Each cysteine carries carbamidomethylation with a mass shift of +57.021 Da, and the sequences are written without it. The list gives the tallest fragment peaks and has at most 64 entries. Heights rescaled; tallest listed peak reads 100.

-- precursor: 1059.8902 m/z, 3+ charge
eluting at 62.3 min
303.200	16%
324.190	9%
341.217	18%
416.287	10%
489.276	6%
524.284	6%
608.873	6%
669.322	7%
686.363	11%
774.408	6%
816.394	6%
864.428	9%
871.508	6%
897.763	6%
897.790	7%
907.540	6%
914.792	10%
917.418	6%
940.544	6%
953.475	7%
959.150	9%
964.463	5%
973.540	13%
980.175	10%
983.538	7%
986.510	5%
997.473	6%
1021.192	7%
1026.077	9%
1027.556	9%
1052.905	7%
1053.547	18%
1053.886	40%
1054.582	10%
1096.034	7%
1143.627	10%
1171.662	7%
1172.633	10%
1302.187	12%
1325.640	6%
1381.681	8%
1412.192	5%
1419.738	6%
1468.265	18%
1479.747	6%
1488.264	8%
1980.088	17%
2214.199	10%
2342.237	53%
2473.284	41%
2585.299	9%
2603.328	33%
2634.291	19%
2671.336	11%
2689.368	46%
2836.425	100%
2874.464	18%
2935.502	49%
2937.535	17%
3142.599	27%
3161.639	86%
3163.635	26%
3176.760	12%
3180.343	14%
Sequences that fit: {"QLVFSEMGAYATHNVSNIKLENNSIIVGK picked at isotope +1": "85%"}
PTMs: none; Molecular formula: C140H226N38O44S; Theoretical neutral mass: 3175.6336 Da; Share of listed intensity explained: 52%; Protein: Uncharacterized protein (D1632_15940, A0A3M7LA08); Organism: Chryseobacterium nematophagum; Stretches of unproven order: Q1-L2, S5-E6, G8-A9, T12-H13, N14-L20, E21-I25, V27-K29
Marked peaks:
* 303.20 = y3
* 324.19 = b3-17
* 341.22 = b3
* 416.29 = y4
* 686.36 = b6-18
* 816.39 = b15-17(2+)
* 871.51 = y16(2+)
* 973.54 = y9
* 1026.08 = y19(2+)
* 1053.55 = precursor-18(3+)
* 1053.89 = precursor-17(3+)
* 1468.27 = y27(2+)
* 1980.09 = y18
* 2214.20 = y20
* 2342.24 = y22
* 2473.28 = y23
* 2585.30 = y24-17
* 2671.34 = y25-18
* 2689.37 = y25
* 2836.43 = y26
* 2874.46 = b26
* 2935.50 = y27

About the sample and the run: This sample is of Chryseobacterium nematophagum origin. Overnight culture supernatants were filtered and proteins precipitated with TCA, then digested with trypsin by FASP. Peptides were run by nanoLC on a C18 Aurora column coupled to a timsTOF HT in DDA-PASEF mode. Sample details: material: culture supernatant (secreted proteins); genotype: wild type; time: overnight culture; extract: TCA precipitation. Proteolytic enzyme: trypsin. The instrument in this experiment was timsTOF HT.